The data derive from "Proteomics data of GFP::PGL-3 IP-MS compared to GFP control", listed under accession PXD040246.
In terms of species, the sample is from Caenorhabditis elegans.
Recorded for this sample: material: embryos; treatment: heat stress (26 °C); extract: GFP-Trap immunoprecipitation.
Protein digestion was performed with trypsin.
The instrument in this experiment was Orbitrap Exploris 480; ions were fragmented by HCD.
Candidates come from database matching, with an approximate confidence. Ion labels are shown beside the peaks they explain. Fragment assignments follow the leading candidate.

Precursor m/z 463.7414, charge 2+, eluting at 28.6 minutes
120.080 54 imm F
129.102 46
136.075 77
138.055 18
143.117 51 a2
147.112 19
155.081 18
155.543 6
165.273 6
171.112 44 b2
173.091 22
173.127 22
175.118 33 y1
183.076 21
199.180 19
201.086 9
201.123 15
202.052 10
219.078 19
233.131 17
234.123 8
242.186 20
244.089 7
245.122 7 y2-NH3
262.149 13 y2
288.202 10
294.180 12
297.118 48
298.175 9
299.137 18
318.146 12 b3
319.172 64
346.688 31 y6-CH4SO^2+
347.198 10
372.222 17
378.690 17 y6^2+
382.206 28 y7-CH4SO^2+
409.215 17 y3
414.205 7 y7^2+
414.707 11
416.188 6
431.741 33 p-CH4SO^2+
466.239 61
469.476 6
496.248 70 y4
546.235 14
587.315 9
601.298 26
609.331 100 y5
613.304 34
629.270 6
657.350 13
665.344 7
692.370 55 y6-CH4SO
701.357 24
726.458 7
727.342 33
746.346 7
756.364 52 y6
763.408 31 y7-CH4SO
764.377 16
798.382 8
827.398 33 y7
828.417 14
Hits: {"VAM(+15.99)LSFSR": "very strong"}
Formula: C40H67N11O12S
Calculated monoisotopic mass: 925.4691 Da
Precursor mass error: -1.0 ppm
Explained intensity: 44%
Bond coverage: 7 of 7
From protein: NAD(P)-binding protein (dhs-12, G5EG13)
Neutral mass: 925.468 Da